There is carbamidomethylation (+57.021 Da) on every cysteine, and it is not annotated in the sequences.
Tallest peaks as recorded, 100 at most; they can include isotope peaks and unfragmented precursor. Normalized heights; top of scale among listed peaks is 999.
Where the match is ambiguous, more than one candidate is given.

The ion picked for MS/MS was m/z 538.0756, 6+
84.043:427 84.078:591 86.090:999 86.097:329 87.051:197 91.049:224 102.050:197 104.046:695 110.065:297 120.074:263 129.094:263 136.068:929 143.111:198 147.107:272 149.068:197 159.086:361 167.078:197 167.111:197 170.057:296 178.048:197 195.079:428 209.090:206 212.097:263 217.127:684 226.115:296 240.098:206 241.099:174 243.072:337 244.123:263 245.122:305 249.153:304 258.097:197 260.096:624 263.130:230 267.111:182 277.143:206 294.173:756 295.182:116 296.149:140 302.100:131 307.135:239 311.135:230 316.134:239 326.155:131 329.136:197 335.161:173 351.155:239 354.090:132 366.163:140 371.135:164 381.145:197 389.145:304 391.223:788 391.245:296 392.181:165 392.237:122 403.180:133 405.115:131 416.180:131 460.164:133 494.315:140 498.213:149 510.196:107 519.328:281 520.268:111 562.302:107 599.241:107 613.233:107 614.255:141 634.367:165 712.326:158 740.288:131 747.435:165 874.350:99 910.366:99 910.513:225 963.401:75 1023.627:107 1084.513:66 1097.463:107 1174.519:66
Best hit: MQEASNGKDTM[Oxidation]TGHWEIMGLY[Phospho]IDKPFK
Probability: 0.35
Runners-up: MQEAS[Phospho]NGKDTMTGHWEIM[Oxidation]GLYIDKPFK (confidence 0.15)
The peaks do not settle the modification site.
Matched peaks, taking the likeliest candidate: imm. E-H2O (84.043); imm. L/I (86.097); b3-H2O (371.135); b3 (389.145); y4 (519.328); y5 (634.367); y6 (747.435); b16++ (910.366)

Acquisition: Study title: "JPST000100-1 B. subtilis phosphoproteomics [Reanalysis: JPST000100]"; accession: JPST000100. Material from Bacillus subtilis was analysed. Sample details: extract: phosphopeptide enrichment. Proteolysis was carried out with trypsin. These spectra were measured on TripleTOF 5600.